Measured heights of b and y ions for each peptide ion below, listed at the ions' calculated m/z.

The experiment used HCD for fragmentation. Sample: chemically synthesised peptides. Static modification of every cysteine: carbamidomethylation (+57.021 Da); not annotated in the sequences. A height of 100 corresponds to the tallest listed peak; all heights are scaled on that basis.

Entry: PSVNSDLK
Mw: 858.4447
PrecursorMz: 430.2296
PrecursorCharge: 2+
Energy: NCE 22
Mz: [147.1128, 185.0921, 260.1969, 576.2988, 600.2624, 675.3672, 762.3992]
intensity: [17, 33, 50, 33, 50, 67, 100]
label: ["y1", "b2", "y2", "y5", "b6", "y6", "y7"]

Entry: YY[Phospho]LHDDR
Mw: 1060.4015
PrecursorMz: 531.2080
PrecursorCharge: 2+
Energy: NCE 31
Mz: [175.1190, 271.6195, 290.1459, 328.1616, 329.1252, 405.1729, 407.1003, 449.6764, 520.1843, 542.2318, 655.3158, 657.2432, 772.2702, 887.2971, 898.3455]
intensity: [40, 18, 81, 19, 3, 44, 99, 51, 19, 75, 100, 9, 19, 6, 32]
label: ["y1", "y4++", "y2", "y5++", "b4++", "y3", "b2", "y6++", "b3", "y4", "y5", "b4", "b5", "b6", "y6"]

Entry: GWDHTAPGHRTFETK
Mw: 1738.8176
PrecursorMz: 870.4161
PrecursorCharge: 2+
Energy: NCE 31
Mz: [147.1128, 248.1605, 496.1939, 597.2416, 622.8228, 668.2787, 691.3522, 746.8395, 748.8657, 781.4203, 797.3633, 918.4792, 1072.5535, 1143.5906, 1244.6382]
intensity: [4, 4, 13, 22, 4, 35, 52, 17, 13, 9, 9, 4, 100, 43, 26]
label: ["y1", "y2", "b4", "b5", "y11++", "b6", "y12++", "b13++", "y13++", "y6", "b14++", "y7", "y9", "y10", "y11"]

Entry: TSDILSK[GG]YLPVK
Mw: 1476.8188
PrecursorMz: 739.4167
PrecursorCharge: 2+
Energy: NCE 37
Mz: [147.1128, 189.0870, 246.1812, 304.1139, 343.2340, 417.1980, 431.2633, 456.3181, 474.7793, 530.2820, 619.3813, 861.5193, 948.5513, 1061.6354, 1174.7194, 1289.7463]
intensity: [29, 14, 12, 100, 88, 17, 2, 27, 1, 5, 17, 11, 50, 35, 5, 5]
label: ["y1", "b2", "y2", "b3", "y3", "b4", "y6++", "y4", "y7++", "b5", "y5", "y6", "y7", "y8", "y9", "y10"]

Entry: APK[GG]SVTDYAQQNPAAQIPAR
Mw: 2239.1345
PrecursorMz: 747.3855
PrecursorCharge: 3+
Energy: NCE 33
Mz: [169.0972, 175.1190, 246.1561, 343.2088, 407.2087, 411.2350, 412.2429, 456.2929, 488.7404, 498.2671, 524.2589, 584.3515, 597.3355, 652.3175, 655.3886, 698.3832, 709.3389, 726.4257, 813.4101, 823.4785, 937.5214, 949.4738, 976.4734, 1047.5105, 1065.5800, 1175.5691, 1193.6385, 1303.6277, 1417.6707]
intensity: [6, 5, 1, 31, 2, 11, 16, 10, 4, 3, 3, 11, 6, 2, 30, 4, 1, 16, 16, 100, 28, 4, 18, 16, 11, 6, 3, 2, 2]
label: ["b2", "y1", "y2", "y3", "b7++", "b3", "y8++", "y4", "b8++", "b4", "b9++", "y5", "b5", "b11++", "y6", "b6", "b12++", "y7", "b7", "y8", "y9", "b17++", "b8", "b9", "y10", "b10", "y11", "b11", "b12"]

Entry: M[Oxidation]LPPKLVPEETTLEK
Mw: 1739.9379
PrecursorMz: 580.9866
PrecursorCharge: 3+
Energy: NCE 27
Mz: [147.1128, 261.1267, 276.1554, 398.2435, 473.7400, 490.2871, 523.2742, 583.3272, 591.3348, 643.8638, 692.3901, 696.4113, 720.3774, 740.9165, 795.4797, 797.4586, 849.4200, 946.4728, 1045.5411, 1158.6252]
intensity: [4, 15, 2, 2, 38, 2, 1, 1, 3, 2, 5, 5, 5, 100, 9, 1, 3, 21, 1, 1]
label: ["y1", "b2", "y2", "b7++", "y8++", "y4", "y9++", "b5", "y5", "y11++", "y12++", "b6", "y6", "y13++", "b7", "y14++", "y7", "y8", "y9", "y10"]

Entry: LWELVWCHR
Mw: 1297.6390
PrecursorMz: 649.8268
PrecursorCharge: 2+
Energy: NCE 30
Mz: [175.1190, 300.1707, 312.1779, 329.6476, 429.2133, 435.7238, 472.2085, 500.2451, 542.2973, 593.2847, 641.3657, 658.2878, 757.3563, 870.4403, 999.4829, 1185.5623]
intensity: [12, 61, 7, 2, 47, 5, 20, 7, 12, 24, 4, 82, 58, 57, 100, 8]
label: ["y1", "b2", "y2", "y4++", "b3", "y6++", "y3", "y7++", "b4", "y8++", "b5", "y4", "y5", "y6", "y7", "y8"]

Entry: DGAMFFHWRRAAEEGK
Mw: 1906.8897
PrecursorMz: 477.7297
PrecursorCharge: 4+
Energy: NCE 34
Mz: [147.1128, 173.0557, 204.1343, 244.0928, 333.1768, 368.1966, 413.8829, 462.9057, 511.9285, 551.7913, 555.6086, 579.2877, 598.2949, 620.3207, 693.8549, 767.3891, 832.9094]
intensity: [54, 65, 47, 25, 4, 3, 7, 33, 90, 4, 100, 31, 14, 6, 14, 25, 7]
label: ["y1", "b2", "y2", "b3", "y3", "y9+++", "y10+++", "y11+++", "y12+++", "y9++", "y13+++", "y14+++", "y15+++", "y10++", "y11++", "y12++", "y13++"]

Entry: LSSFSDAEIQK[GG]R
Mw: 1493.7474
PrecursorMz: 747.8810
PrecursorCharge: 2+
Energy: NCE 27
Mz: [175.1190, 201.1234, 288.1554, 435.2238, 487.2567, 522.2559, 530.7727, 545.3154, 604.3069, 637.2828, 647.8229, 658.3995, 691.3389, 787.4421, 837.3625, 858.4792, 950.4465, 973.5061, 1060.5382, 1078.5051, 1207.6066, 1294.6385, 1320.6431, 1381.6707]
intensity: [19, 13, 8, 5, 4, 3, 9, 45, 21, 5, 34, 41, 30, 50, 9, 46, 4, 50, 100, 4, 22, 21, 4, 5]
label: ["y1", "b2", "b3", "b4", "y7++", "b5", "y8++", "y3", "y9++", "b6", "y10++", "y4", "y11++", "y5", "b8", "y6", "b9", "y7", "y8", "b10", "y9", "y10", "b11", "y11"]

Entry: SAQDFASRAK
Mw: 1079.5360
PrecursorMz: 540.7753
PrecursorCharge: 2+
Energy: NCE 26
Mz: [147.1128, 159.0764, 218.1499, 287.1350, 340.1979, 374.2510, 397.7114, 402.1619, 432.2039, 461.2831, 461.7407, 467.7225, 497.2592, 532.3202, 549.2303, 620.2675, 679.3886, 794.4155, 863.4006, 922.4741, 934.4377]
intensity: [8, 26, 7, 14, 2, 6, 2, 31, 3, 25, 100, 1, 28, 38, 8, 3, 55, 70, 6, 19, 8]
label: ["y1", "b2", "y2", "b3", "y6++", "y3", "y7++", "b4", "b8++", "y4", "y8++", "b9++", "y9++", "y5", "b5", "b6", "y6", "y7", "b8", "y8", "b9"]